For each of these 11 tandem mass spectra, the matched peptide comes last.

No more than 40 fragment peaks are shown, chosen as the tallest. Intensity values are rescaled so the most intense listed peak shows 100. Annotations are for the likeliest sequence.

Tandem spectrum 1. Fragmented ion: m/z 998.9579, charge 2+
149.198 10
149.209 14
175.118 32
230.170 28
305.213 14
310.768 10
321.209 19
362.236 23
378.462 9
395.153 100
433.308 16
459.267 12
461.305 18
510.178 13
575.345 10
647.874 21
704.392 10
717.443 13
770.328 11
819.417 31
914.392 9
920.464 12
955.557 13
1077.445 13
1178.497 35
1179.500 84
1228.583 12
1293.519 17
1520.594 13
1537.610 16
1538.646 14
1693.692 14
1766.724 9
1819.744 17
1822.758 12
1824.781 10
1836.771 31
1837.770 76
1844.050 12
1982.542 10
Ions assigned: 175.118: y1+, 305.213: intact tag, 362.236: b1+, 395.153: y3+, 433.308: a2+, 461.305: b2+, 510.178: y4+, 575.345: b3+, 704.392: b4+, 770.328: y6+, 819.417: b5+, 914.392: y8+, 920.464: b6+, 1077.445: y9+, 1178.497: y10+, 1293.519: y11+
Rank 1: [+304.2071]-GVNEDTYSGFLDC[+45.9877]AR 90%

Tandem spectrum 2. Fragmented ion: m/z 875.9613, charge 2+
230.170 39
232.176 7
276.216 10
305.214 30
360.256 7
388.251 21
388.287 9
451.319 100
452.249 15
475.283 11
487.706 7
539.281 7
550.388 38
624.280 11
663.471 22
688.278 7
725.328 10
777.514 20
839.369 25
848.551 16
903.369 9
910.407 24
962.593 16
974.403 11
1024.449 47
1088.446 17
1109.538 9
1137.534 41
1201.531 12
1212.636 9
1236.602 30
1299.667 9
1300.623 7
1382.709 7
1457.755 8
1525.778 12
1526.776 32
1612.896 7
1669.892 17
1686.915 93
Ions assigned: 305.214: intact tag, 451.319: y1+, 452.249: b1+, 475.283: b2-CH4SO+, 539.281: b2+, 550.388: y2+, 624.280: b3-CH4SO+, 663.471: y3+, 688.278: b3+, 725.328: b4-CH4SO+, 777.514: y4+, 839.369: b5-CH4SO+, 848.551: y5+, 903.369: b5+, 910.407: b6-CH4SO+, 962.593: y6+, 974.403: b6+, 1024.449: b7-CH4SO+, 1088.446: b7+, 1137.534: b8-CH4SO+, 1201.531: b8+, 1212.636: y8+, 1236.602: b9-CH4SO+, 1299.667: y9+
Rank 1: [+304.2071]-M[+15.9949]SC[+45.9877]TNANLVK[+304.2071] 90%

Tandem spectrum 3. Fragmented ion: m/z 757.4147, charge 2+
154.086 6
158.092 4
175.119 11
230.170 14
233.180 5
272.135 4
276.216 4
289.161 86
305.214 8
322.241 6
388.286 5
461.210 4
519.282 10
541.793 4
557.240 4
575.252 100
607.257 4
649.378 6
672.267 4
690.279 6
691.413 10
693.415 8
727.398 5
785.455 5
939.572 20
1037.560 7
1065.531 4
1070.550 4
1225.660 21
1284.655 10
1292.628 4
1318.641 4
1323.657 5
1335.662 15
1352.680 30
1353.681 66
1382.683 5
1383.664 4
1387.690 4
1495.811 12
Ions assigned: 158.092: y1-NH3+, 175.119: y1+, 272.135: y3-NH3+, 289.161: y3+, 305.214: intact tag, 461.210: y5+, 557.240: y7-H2O+, 575.252: y7+, 672.267: y8-H2O+, 690.279: y8+, 939.572: b3+, 1225.660: b7+
Rank 1: [TMTpro]-SK[TMTpro]DGGGDGGR 98%

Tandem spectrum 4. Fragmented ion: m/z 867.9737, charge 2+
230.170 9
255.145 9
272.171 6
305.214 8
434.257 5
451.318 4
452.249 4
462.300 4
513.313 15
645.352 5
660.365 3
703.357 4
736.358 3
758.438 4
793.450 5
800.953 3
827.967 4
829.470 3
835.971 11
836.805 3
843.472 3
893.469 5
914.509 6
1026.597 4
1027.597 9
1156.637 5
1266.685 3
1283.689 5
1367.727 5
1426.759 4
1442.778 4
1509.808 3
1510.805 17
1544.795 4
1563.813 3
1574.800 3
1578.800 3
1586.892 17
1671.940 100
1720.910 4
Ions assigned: 255.145: y2-NH3+, 272.171: y2+, 305.214: intact tag, 452.249: b1+, 513.313: y5+, 645.352: b3-CH4SO+, 758.438: b4-CH4SO+, 829.470: b5-CH4SO+, 835.971: p-CH4SO++, 893.469: b5+, 1026.597: y10+, 1283.689: y12+
Rank 1: [TMTpro]-M[Oxidation]QELALSEGALPR 90%

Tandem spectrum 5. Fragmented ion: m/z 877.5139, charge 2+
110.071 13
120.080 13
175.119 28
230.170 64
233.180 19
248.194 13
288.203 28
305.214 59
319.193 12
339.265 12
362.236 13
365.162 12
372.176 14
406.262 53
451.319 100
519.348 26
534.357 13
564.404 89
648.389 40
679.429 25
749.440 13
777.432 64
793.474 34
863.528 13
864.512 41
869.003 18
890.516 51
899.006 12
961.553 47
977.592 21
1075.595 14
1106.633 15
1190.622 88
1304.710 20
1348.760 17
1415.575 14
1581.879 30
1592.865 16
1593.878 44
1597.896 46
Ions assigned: 305.214: intact tag, 372.176: LEE internal, 406.262: b1+, 451.319: y1+, 519.348: b2+, 564.404: y2+, 648.389: b3+, 679.429: y3+, 749.440: a4+, 777.432: b4+, 793.474: y4+, 864.512: y5+, 869.003: p-NH3++, 890.516: b5+, 961.553: b6+, 977.592: y6+, 1075.595: b7+, 1106.633: y7+, 1190.622: b8+, 1348.760: y9+
Rank 1: [TMTpro]-TLEELANDIK[TMTpro] 99%

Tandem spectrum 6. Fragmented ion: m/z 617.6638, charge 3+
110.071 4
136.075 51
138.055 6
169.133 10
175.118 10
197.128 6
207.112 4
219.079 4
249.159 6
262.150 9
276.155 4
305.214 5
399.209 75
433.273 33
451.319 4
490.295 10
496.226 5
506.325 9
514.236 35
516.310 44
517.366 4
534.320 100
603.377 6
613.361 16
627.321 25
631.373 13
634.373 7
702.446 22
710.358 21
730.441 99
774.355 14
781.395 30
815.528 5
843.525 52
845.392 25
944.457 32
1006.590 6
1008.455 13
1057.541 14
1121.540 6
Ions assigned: 110.071: immonium H, 136.075: immonium Y, 169.133: PV-CO internal, 175.118: y1+, 197.128: PV internal, 219.079: AM[Oxidation] internal, 262.150: y2+, 305.214: intact tag, 399.209: y3+, 433.273: b1+, 496.226: y4-H2O+, 506.325: a2+, 514.236: y4+, 516.310: b2-H2O+, 534.320: b2+, 603.377: a3+, 613.361: b3-H2O+, 627.321: y5+, 631.373: b3+, 702.446: a4+, 710.358: y6-CH4SO+, 730.441: b4+, 774.355: y6+, 781.395: y7-CH4SO+, 815.528: a5+, 843.525: b5+, 845.392: y7+, 944.457: y8-CH4SO+, 1006.590: b6+, 1008.455: y8+, 1057.541: y9-CH4SO+, 1121.540: y9+
Rank 1: [TMTpro]-QTPVLYAM[Oxidation]LDHSR 99%

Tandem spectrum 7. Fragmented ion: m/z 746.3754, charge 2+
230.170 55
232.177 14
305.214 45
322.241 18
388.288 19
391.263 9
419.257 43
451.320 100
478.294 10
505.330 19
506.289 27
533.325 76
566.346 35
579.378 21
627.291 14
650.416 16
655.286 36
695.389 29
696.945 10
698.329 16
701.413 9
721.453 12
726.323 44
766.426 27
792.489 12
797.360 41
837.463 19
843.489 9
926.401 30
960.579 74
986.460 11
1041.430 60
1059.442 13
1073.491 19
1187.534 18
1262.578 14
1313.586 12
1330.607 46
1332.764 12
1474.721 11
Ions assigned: 305.214: intact tag, 391.263: a1+, 419.257: b1+, 451.320: y1+, 478.294: a2+, 506.289: b2+, 566.346: y2+, 627.291: a3+, 655.286: b3+, 695.389: y3+, 698.329: a4+, 726.323: b4+, 766.426: y4+, 797.360: b5+, 837.463: y5+, 926.401: b6+, 986.460: y6+, 1041.430: b7+, 1073.491: y7+
Rank 1: [+304.2071]-NSC[+45.9877]AAEDK[+304.2071] 90%

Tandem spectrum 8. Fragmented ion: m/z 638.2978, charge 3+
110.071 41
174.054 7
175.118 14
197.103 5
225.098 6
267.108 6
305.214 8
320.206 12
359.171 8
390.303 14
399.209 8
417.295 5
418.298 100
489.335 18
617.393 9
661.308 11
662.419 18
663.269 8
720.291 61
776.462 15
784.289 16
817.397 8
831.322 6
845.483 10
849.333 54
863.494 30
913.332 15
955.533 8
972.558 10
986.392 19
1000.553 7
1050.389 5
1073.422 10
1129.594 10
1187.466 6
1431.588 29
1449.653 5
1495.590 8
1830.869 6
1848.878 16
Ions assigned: 110.071: immonium H, 175.118: y1+, 197.103: SH-CO internal, 225.098: SH internal, 267.108: HE internal, 305.214: intact tag, 359.171: PFN internal, 390.303: a1+, 418.298: b1+, 662.419: b3+, 663.269: y7-CH4SO+, 720.291: y8-CH4SO+, 776.462: b4+, 784.289: y8+, 845.483: b5-H2O+, 849.333: y9-CH4SO+, 863.494: b5+, 913.332: y9+, 972.558: a6+, 986.392: y10-CH4SO+, 1000.553: b6+, 1050.389: y10+, 1073.422: y11-CH4SO+, 1129.594: b7+, 1187.466: y12-CH4SO+, 1431.588: y14-CH4SO+, 1449.653: b11+, 1495.590: y14+
Rank 1: [+304.2071]-IPFNSHEGGC[+45.9877]GAAM[+15.9949]R 90%

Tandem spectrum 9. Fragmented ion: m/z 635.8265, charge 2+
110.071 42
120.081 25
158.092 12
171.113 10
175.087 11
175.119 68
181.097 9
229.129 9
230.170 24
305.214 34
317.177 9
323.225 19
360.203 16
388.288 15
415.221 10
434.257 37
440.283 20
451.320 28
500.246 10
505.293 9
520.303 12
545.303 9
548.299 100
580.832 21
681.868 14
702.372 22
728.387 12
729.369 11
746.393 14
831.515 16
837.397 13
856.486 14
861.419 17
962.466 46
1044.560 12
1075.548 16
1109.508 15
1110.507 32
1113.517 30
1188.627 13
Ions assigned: 158.092: y1-NH3+, 175.119: y1+, 305.214: intact tag, 434.257: b1+, 505.293: b2+, 837.397: y7+
Rank 1: [+304.2071]-EAVTEC[+45.9877]LR 90%

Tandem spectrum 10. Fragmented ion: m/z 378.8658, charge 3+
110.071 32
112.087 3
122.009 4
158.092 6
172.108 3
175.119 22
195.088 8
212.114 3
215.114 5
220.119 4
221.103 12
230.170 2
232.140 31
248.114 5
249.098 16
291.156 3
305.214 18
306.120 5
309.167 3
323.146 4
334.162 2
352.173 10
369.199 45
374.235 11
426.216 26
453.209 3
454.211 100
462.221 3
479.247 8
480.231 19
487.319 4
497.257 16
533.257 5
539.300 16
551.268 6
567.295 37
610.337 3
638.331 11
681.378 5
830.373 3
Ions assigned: 110.071: immonium H, 112.087: immonium R-NH3, 158.092: y1-NH3+, 175.119: y1+, 195.088: HG internal, 215.114: y2-NH3+, 232.140: y2+, 305.214: intact tag, 323.146: QHG internal, 352.173: y3-NH3+, 369.199: y3+, 426.216: a1+, 454.211: b1+, 479.247: y4-H2O+, 480.231: y4-NH3+, 497.257: y4+, 539.300: a2+, 551.268: y5-NH3+, 567.295: b2+, 610.337: a3+, 638.331: b3+, 681.378: y6+
Rank 1: [+304.2071]-C[+45.9877]LAQHGR 90%

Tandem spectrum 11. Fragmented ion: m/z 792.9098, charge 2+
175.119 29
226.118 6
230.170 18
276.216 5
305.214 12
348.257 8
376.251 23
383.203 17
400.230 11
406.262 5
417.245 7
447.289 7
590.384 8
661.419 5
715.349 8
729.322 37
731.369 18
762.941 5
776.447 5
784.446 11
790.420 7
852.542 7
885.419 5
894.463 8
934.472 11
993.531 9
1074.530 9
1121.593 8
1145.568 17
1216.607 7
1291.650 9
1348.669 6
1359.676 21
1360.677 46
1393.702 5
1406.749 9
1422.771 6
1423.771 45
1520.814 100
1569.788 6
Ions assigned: 175.119: y1+, 305.214: intact tag, 348.257: a1+, 376.251: b1+, 383.203: y3-NH3+, 400.230: y3+, 447.289: b2+, 790.420: y6+, 894.463: b7-CH4SO+, 934.472: y8+, 993.531: b8-CH4SO+, 1074.530: y10-CH4SO+, 1121.593: b9-CH4SO+, 1145.568: y11-CH4SO+
Rank 1: [TMTpro]-AAGM[Oxidation]GSYVQPQR 99%

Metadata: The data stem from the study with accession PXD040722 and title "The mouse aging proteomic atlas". The sample is from Mus musculus. Protease for the digest: trypsin. The data come from Orbitrap Fusion Lumos.